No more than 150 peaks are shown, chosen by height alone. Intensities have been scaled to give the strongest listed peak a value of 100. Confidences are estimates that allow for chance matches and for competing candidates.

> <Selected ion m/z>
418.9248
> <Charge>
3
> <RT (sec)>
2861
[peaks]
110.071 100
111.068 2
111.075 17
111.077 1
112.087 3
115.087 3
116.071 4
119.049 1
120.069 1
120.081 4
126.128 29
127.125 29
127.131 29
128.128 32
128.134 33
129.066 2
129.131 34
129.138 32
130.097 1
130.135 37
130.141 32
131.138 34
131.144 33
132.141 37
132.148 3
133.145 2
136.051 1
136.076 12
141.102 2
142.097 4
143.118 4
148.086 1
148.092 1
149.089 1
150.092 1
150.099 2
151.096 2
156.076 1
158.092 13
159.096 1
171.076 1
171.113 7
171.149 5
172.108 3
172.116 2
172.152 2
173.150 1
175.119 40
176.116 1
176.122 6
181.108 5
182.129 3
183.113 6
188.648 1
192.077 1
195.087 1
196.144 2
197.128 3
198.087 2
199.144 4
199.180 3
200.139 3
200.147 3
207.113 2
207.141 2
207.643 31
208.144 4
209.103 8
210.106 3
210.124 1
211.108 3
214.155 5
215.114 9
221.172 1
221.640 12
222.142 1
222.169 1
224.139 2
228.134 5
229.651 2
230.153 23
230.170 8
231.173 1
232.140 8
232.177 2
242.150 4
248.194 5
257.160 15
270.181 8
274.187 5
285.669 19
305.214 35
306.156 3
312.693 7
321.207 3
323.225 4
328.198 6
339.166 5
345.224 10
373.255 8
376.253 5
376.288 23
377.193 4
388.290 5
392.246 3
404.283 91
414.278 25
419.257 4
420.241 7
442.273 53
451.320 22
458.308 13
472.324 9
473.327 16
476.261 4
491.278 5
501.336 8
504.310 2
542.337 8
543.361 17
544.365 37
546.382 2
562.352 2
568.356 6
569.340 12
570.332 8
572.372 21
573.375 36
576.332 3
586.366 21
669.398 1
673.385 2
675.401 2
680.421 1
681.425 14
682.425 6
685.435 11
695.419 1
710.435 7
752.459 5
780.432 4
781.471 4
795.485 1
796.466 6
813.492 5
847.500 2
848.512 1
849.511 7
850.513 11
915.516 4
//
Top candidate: [TMTpro]-HQVQLLGR [confident]
Elemental formula: C49[13C]7H96N16[15N]2O14
Calculated monoisotopic mass: 1253.7529 Da
Error: -0.3 ppm
Cleavages seen: 7 of 7
Measured neutral mass: 1253.753 Da
Residues the ladder does not order: none
What each peak is: 110.071 [imm. H]; 111.075 [imm. H isotope]; 112.087 [imm. R-NH3]; 126.128 [reporter ion]; 127.125 [reporter ion]; 127.131 [reporter ion]; 128.128 [reporter ion]; 128.134 [reporter ion]; 129.131 [reporter ion]; 129.138 [reporter ion]; 130.135 [reporter ion]; 130.141 [reporter ion]; 131.138 [reporter ion]; 131.144 [reporter ion]; 132.141 [reporter ion]; 132.148 [reporter ion]; 133.145 [reporter ion]; 158.092 [y1-NH3+]; 159.096 [y1-NH3+ isotope]; 175.119 [y1+]; 176.122 [y1+ isotope]; 215.114 [y2-NH3+]; 221.640 [b1++]; 222.142 [b1++ isotope]; 232.140 [y2+]; 285.669 [b2++]; 305.214 [intact tag]; 328.198 [y3-NH3+]; 345.224 [y3+]; 414.278 [a1+]; 442.273 [b1+]; 458.308 [y4+]; 542.337 [a2+]; 569.340 [y5-NH3+]; 570.332 [b2+]; 586.366 [y5+]; 669.398 [b3+]; 685.435 [y6+]; 780.432 [b4-NH3+]; 796.466 [y7-NH3+]; 813.492 [y7+]
Probable co-eluting peptide: [TMTpro]-VPAHAVVVR (3+), giving 274.187 [y2+]; 373.255 [y3+]; 472.324 [y4+]; 501.336 [b2+]; 543.361 [y5+]; 572.372 [b3+]; 680.421 [y6+]; 848.512 [y8+]

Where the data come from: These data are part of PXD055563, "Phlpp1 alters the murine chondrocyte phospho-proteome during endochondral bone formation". The sample derives from Mus musculus. Sample conditions: material: chondrocytes; extract: total protein (unenriched); fraction: 07. Cleaved with trypsin. The measurements were made on Orbitrap Fusion Lumos.